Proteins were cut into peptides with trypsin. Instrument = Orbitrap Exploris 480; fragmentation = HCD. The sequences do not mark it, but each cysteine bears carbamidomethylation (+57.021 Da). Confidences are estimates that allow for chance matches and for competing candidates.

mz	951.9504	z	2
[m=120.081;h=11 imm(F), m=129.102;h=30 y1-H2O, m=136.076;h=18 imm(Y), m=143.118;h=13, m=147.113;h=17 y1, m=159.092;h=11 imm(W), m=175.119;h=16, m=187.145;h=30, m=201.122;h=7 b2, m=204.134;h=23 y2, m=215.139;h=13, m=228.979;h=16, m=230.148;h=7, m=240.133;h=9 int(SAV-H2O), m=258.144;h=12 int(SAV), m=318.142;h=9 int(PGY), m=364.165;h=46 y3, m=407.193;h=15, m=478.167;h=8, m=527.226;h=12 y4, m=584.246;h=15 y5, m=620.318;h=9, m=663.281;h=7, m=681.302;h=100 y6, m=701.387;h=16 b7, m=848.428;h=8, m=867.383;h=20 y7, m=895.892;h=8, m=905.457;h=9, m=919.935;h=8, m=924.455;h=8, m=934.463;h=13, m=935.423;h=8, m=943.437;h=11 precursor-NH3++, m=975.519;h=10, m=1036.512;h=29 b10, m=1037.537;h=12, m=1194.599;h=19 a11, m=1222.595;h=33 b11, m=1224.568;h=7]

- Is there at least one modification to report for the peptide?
  Negative.

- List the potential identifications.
  ISAVSKDFGMWPGYCGK
Assignment confidence: near certain, 99%

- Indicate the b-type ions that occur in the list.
  b2, b7, b10 and b11.

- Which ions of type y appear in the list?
  y1, y2, y3, y4, y5, y6 and y7.

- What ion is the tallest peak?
  The signal at m/z 681.302 is annotated y6: the last 6 residues (PGYCGK), charge 1+.